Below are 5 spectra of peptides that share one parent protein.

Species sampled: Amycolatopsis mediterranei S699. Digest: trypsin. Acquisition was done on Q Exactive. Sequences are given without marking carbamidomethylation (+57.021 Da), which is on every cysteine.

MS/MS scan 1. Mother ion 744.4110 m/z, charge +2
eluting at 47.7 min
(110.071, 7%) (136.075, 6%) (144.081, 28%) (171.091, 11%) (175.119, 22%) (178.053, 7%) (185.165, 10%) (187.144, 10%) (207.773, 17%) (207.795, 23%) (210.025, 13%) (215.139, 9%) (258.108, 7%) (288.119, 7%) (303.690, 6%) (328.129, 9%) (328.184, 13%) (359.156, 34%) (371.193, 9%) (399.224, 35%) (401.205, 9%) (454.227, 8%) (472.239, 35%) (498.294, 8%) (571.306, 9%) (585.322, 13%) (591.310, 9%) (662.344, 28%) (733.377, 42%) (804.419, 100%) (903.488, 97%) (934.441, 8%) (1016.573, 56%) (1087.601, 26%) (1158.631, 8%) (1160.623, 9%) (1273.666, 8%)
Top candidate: ITDAALVAAATLSDR
Match probability: 99%
Identified fragments: 175.119 (y1 +R), 591.310 (y5), 662.344 (y6 +A), 733.377 (y7 +A), 804.419 (y8 +A), 903.488 (y9 +V), 1016.573 (y10 +L), 1087.601 (y11 +A), 1273.666 (y13 +DA), 215.139 (b2 +IT), 401.205 (b4 +DA), 472.239 (b5 +A), 585.322 (b6 +L), 454.227 (b5-H2O), 187.144 (a2), 258.108 (int(DAA)), 288.119 (int(TDA)), 359.156 (int(TDAA)), 371.193 (int(DAAL))

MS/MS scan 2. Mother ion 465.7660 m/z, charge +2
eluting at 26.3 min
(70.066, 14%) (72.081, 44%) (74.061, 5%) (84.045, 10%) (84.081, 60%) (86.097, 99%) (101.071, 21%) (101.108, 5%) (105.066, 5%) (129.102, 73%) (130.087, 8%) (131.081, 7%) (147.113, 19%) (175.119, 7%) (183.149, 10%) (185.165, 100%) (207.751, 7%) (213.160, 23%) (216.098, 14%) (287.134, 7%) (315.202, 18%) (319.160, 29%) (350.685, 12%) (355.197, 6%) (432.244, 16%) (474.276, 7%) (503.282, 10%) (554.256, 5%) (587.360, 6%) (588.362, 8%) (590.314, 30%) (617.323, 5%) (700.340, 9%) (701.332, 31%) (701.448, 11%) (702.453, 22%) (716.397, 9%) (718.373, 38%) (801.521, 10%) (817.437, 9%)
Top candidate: LVQSAIGDK
Match probability: 99%
Identified fragments: 147.113 (y1 +K), 319.160 (y3 +GD), 432.244 (y4 +I), 503.282 (y5 +A), 590.314 (y6 +S), 718.373 (y7 +Q), 817.437 (y8 +V), 213.160 (b2 +LV), 129.102 (y1-H2O), 130.087 (y1-NH3), 350.685 (y7-H2O++), 185.165 (a2), 216.098 (int(QS)), 287.134 (int(QSA)), 72.081 (imm(V)), 84.045 (imm(Q-NH3)), 84.081 (imm(K-NH3)), 86.097 (imm(L/I)), 101.071 (imm(Q)), 101.108 (imm(K))

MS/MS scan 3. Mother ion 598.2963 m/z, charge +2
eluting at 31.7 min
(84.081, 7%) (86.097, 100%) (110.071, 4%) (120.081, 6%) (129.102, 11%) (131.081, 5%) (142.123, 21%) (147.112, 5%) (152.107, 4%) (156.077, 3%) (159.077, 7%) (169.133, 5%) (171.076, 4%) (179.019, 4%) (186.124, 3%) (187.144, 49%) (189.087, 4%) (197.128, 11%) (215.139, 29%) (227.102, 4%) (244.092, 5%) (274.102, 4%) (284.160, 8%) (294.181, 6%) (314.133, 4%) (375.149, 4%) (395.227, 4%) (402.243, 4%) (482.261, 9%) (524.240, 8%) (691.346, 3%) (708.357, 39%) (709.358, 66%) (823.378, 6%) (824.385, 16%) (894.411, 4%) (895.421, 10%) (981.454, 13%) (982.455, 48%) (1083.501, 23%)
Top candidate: ITSADPESTFK
Match probability: 99%
Identified fragments: 147.112 (y1 +K), 294.181 (y2 +F), 395.227 (y3 +T), 482.261 (y4 +S), 708.357 (y6 +PE), 823.378 (y7 +D), 894.411 (y8 +A), 981.454 (y9 +S), 215.139 (b2 +IT), 129.102 (y1-H2O), 197.128 (b2-H2O), 284.160 (b3-H2O), 187.144 (a2), 131.081 (int(SA-CO)), 159.077 (int(SA)), 171.076 (int(TS-H2O)), 189.087 (int(TS)), 227.102 (int(PE)), 274.102 (int(SAD)), 314.133 (int(PES)), 375.149 (int(TSAD)), 84.081 (imm(K-NH3)), 86.097 (imm(L/I)), 120.081 (imm(F))

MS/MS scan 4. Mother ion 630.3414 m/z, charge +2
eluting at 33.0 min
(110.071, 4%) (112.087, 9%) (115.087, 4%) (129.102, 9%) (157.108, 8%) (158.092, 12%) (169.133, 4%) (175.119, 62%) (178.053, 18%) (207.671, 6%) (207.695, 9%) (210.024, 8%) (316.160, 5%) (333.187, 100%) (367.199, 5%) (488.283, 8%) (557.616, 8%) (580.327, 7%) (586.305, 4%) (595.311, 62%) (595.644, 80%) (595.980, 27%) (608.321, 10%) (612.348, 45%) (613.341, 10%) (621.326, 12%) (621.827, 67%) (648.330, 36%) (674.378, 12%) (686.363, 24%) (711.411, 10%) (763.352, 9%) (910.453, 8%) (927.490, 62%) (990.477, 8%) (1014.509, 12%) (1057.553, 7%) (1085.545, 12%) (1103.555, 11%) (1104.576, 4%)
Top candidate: RLNLDVTDSAR
Match probability: 99%
Identified fragments: 175.119 (y1 +R), 333.187 (y3 +SA), 648.330 (y6 +VTD), 763.352 (y7 +D), 990.477 (y9 +NL), 1103.555 (y10 +L), 612.348 (b5), 711.411 (b6 +V), 927.490 (b8 +TD), 1014.509 (b9 +S), 1085.545 (b10 +A), 157.108 (y1-H2O), 158.092 (y1-NH3), 316.160 (y3-NH3), 595.311 (b5-NH3), 910.453 (b8-NH3), 1057.553 (a10), 621.326 (precursor-H2O++), 621.827 (precursor-NH3++), 112.087 (imm(R-NH3))

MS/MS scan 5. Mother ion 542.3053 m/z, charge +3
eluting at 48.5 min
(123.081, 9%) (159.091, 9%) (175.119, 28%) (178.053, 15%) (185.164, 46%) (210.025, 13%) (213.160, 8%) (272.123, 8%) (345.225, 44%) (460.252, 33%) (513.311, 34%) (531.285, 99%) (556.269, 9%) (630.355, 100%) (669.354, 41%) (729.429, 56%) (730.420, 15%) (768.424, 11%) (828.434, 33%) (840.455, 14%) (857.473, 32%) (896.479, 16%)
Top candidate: VIGQAEAVQVVADAVR
Match probability: 99%
Identified fragments: 175.119 (y1 +R), 345.225 (y3 +AV), 460.252 (y4 +D), 531.285 (y5 +A), 630.355 (y6 +V), 729.429 (y7 +V), 857.473 (y8 +Q), 213.160 (b2 +VI), 669.354 (b7), 768.424 (b8 +V), 896.479 (b9 +Q), 840.455 (y8-NH3), 185.164 (a2), 272.123 (int(AEA))

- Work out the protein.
  Chaperone protein ClpB (clpB, A0A9R0P8C6).

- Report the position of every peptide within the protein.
  ITSADPESTFK (150-160), ITDAALVAAATLSDR (368-382), VIGQAEAVQVVADAVR (575-590), RLNLDVTDSAR (793-803), LVQSAIGDK (823-831).

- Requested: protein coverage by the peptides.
  The peptides include 62 of the 865 residues of the protein (7%).